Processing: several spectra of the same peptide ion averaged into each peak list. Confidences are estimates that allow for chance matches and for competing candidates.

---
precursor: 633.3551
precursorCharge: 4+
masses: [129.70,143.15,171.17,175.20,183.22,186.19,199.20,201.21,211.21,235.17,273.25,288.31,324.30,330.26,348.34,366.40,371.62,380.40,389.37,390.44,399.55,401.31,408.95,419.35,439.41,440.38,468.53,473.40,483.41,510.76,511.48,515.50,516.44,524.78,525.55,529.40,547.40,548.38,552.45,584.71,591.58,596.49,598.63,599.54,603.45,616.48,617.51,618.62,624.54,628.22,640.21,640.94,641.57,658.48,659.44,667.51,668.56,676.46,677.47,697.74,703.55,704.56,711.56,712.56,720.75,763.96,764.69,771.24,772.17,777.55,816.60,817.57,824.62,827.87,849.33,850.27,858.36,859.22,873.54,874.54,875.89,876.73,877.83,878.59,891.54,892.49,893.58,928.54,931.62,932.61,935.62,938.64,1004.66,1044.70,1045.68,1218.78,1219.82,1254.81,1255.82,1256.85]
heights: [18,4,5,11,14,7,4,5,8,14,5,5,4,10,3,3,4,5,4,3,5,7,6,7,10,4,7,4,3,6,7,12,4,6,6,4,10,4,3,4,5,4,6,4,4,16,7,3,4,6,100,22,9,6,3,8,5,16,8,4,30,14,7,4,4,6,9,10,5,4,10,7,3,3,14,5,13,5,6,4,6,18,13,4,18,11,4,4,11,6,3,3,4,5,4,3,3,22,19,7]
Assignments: {"y(1)": 175.20, "y(2)": 288.31, "y(4)": 515.50, "y(5)": 616.48, "y(6)": 703.55, "y(7)": 816.60, "y(8)": 931.62, "y(9)": 1044.70, "y(11)": 1254.81, "b(2)": 235.17, "b(3)": 348.34, "b(4)": 419.35, "b(5)": 547.40, "b(6)": 676.46, "b(7)": 777.55, "b(9)": 891.54, "b(10)": 1004.66, "b(17)++": 858.36, "b(3)-H2O": 330.26, "b(5)-H2O": 529.40, "b(6)-H2O": 658.48, "b(9)-H2O": 873.54, "y(16)++ or b(17)-H2O++": 849.33, "y(4) iso1": 516.44, "b(5) iso1": 548.38, "y(5) iso1": 617.51, "b(6) iso1": 677.47, "y(6) iso1": 704.56, "b(9) iso1": 892.49, "y(8) iso1": 932.61, "y(9) iso1": 1045.68, "y(11) iso1": 1255.82}
Ranking:
#1 HPLAQETGGLSGKPLLDLSTNILR (99%)
Theoretical neutral mass: 2529.3915 Da | Share of listed intensity explained: 40%

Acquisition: Sample: Zea mays. The technique used to fragment the peptides was HCD. Expect fragment mass errors of up to 0.5 m/z.